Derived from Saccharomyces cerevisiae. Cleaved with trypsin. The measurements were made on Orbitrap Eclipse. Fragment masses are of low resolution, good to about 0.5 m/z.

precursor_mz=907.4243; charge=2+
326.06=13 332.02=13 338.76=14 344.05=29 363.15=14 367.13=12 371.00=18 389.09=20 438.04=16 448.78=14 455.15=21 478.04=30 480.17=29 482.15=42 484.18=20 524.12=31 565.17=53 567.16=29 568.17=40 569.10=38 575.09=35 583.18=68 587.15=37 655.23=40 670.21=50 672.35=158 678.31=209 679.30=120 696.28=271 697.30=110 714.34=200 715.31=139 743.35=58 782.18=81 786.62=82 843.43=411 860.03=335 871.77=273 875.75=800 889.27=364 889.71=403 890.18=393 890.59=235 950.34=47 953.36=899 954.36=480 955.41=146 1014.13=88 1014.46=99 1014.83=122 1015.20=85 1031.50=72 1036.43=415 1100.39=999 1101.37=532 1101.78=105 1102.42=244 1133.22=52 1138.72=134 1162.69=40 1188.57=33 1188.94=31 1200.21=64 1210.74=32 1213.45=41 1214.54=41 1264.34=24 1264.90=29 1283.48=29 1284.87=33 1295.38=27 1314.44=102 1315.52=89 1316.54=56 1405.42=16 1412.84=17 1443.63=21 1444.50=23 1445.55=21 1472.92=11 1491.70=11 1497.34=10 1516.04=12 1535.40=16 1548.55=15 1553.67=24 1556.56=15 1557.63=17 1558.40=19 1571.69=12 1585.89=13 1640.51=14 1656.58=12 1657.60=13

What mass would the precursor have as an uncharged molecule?
Take the m/z, subtract 1.00728, multiply what remains by 2, and you get 1812.834 Da.

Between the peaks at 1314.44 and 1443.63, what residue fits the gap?
Spacing 129.19 -> glutamate (E), residue mass 129.04.

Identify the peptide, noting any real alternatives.
EQLETIFPNSMDFSR (0.99)

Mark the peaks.
y9 1100.39, y8 953.36, y9 13C 1101.37, y8 13C 954.36, b6-H2O 696.28, b6 714.34, y11 1314.44, y11 13C 1315.52, b5-H2O 583.18, b4-H2O 482.15, y10 1213.45, y5 655.23, y4 524.12, y12 13C 1444.50, y12 1443.63